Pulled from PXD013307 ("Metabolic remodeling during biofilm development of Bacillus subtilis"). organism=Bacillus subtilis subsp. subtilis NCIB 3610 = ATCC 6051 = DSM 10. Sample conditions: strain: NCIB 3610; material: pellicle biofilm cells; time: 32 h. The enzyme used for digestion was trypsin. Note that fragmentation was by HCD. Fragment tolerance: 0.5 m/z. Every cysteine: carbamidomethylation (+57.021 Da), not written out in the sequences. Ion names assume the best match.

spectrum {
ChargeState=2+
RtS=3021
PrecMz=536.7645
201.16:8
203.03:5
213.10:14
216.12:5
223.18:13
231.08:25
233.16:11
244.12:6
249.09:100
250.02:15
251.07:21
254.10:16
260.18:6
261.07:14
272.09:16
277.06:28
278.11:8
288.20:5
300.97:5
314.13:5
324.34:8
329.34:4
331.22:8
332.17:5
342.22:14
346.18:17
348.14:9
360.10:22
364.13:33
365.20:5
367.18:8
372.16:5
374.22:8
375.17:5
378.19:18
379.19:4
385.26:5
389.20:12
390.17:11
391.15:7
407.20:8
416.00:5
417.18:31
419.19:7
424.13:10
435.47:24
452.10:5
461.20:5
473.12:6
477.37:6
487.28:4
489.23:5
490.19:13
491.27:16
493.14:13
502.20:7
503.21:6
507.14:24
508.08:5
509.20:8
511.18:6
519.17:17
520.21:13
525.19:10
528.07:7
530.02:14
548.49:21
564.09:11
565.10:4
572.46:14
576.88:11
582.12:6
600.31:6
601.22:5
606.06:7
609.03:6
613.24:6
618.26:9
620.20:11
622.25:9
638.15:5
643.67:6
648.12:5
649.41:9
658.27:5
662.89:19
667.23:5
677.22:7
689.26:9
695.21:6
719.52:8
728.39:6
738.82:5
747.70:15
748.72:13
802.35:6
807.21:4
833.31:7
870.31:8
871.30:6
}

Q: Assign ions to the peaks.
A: 249.09 (y2) | 378.19 (y3) | 525.19 (y4) | 272.09 (b3) | 548.49 (b5) | 231.08 (y2-H2O) | 254.10 (b3-H2O) | 417.18 (b4-H2O) | 244.12 (a3) | 379.19 (y3 13C)

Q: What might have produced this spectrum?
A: ALSYLFETE (prob. 0.98)